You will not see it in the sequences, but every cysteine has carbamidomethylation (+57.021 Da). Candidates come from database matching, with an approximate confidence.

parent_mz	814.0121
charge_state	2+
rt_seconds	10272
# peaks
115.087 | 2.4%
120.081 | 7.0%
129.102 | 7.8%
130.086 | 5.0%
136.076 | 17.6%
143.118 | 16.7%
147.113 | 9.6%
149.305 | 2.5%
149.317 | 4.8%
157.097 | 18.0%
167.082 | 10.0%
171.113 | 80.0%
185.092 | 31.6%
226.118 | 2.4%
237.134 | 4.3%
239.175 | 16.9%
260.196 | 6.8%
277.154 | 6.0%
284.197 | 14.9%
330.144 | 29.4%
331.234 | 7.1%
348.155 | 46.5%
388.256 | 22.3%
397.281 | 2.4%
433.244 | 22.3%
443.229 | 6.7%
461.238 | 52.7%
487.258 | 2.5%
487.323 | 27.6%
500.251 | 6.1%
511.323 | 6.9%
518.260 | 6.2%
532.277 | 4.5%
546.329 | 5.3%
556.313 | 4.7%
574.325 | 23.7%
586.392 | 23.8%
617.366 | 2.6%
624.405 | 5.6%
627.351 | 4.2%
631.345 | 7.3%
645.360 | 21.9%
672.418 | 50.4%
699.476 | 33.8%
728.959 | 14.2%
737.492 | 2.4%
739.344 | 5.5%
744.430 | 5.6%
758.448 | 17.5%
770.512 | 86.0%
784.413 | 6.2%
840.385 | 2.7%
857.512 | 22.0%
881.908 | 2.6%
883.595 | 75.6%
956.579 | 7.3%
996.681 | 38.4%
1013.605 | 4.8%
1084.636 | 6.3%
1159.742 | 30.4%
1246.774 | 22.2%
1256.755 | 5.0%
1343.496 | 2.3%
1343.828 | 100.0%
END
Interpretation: VAIPSYLIALVVGALK
Confidence in the match: 99%
Alternatives: none found
Mods: none
Formula: C79H135N17O19
Calculated mass: 1626.0120 Da
Precursor mass error: -1.5 ppm
Matched intensity: 84%
Cleavages seen: 14 of 15
Measured neutral mass: 1626.010 Da
Stretches of unproven order: V1-A2
Interpreted peaks: y13 at 1343.828, y8 at 770.512, b2 at 171.113, y9 at 883.595, int. IPSY at 461.238, y13^2 at 672.418, int. PSY at 348.155, y10 at 996.681, y7 at 699.476, int. PS at 185.092, y11 at 1159.742, int. PSY-H2O at 330.144, y5 at 487.323, y6 at 586.392, int. PSYLI at 574.325, y4 at 388.256, y12 at 1246.774, b8 at 857.512, int. PSYLIA at 645.360, int. VG at 157.097, Imm-Y at 136.076, a2 at 143.118, b3 at 284.197, y14^2 at 728.959, int. PS-H2O at 167.082, y1 at 147.113, y1-H2O at 129.102, b6 at 631.345, y3 at 331.234, y2 at 260.196, int. YL at 277.154, b7 at 744.430, y1-NH3 at 130.086, int. IALV at 397.281

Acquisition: Biological source: Nematostella vectensis. Enzyme: trypsin. MS2 spectra: HCD, acquired on Q Exactive.